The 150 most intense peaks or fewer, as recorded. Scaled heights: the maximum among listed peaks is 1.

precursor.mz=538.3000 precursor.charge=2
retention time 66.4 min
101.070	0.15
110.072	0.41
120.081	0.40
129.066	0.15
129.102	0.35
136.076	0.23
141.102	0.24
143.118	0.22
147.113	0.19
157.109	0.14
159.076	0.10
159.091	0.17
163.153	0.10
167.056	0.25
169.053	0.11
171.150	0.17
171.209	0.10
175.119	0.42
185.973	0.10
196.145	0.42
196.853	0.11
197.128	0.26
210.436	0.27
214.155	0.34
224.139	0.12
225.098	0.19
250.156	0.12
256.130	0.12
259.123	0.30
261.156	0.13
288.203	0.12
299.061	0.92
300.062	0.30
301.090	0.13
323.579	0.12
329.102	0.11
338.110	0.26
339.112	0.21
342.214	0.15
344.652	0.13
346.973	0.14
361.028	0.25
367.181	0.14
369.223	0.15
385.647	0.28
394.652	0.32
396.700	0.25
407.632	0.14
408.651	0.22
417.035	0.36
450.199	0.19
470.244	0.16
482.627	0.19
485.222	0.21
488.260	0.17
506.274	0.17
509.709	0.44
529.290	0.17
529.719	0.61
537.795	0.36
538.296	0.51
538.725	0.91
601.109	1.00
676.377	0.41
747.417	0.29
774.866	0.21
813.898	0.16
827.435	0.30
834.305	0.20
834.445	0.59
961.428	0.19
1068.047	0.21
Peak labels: a1 at 101.070 | y1-H2O at 157.109 | imm(W) at 159.091 | y1 at 175.119 | a2 at 214.155 | b2-H2O at 224.139 | y2 at 288.203 | y3-H2O at 488.260 | y3 at 506.274 | prec-H2O++ at 529.290 | prec++ at 538.296 | y5 at 676.377 | y6 at 747.417 | y7 at 834.445
Peptide candidates:
- QISAGIW[+31.9898]IR	90%
Chemical formula: C48H78N14O14; Bond coverage: 6 of 8; Measured neutral mass: 1074.585 Da

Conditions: The sample was sourced from Apis mellifera. Proteo-transcriptomic and comparative genomic study of the origin of bee venom genes across hymenopteran genomes. This dataset holds a single shotgun proteomics run of crude honeybee venom used to validate transcriptome-predicted venom proteins. Recorded for this sample: material: crude venom. Protein digestion was performed with trypsin. Instrument = Q Exactive HF-X.